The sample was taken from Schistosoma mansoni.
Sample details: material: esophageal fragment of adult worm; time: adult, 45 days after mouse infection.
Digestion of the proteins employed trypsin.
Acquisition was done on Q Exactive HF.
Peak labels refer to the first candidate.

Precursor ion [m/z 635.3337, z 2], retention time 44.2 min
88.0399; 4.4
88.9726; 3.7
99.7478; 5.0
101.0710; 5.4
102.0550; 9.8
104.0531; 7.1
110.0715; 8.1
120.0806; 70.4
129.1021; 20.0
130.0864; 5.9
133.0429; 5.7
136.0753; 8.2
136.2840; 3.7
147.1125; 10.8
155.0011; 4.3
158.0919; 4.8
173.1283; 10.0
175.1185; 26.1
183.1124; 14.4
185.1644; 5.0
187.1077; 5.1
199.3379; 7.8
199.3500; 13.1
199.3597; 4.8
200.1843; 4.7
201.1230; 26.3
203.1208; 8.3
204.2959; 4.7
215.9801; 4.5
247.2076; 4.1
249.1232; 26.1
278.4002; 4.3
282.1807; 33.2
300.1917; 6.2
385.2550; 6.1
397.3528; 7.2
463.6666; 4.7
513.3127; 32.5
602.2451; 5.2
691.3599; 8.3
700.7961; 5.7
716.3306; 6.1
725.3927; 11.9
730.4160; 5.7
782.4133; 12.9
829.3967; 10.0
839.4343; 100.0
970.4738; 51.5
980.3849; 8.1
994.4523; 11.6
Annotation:
ion	m/z
immonium D	88.04
immonium Q	101.07
immonium M	104.05
y1-NH3	158.09
a2	173.13
y1	175.12
b2-H2O	183.11
SV internal	187.11
b2	201.12
b3-H2O	282.18
b3	300.19
y3	385.26
y4	513.31
y6	725.39
y7	782.41
y8	839.43
y9	970.47
Putative peptide: ISVMGGPDQPIR - 0.99
Modifications: none | Monoisotopic mass: 1268.6547 Da | Matched intensity: 53% | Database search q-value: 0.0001 | Organism: Schistosoma mansoni | Precursor neutral mass: 1268.653 Da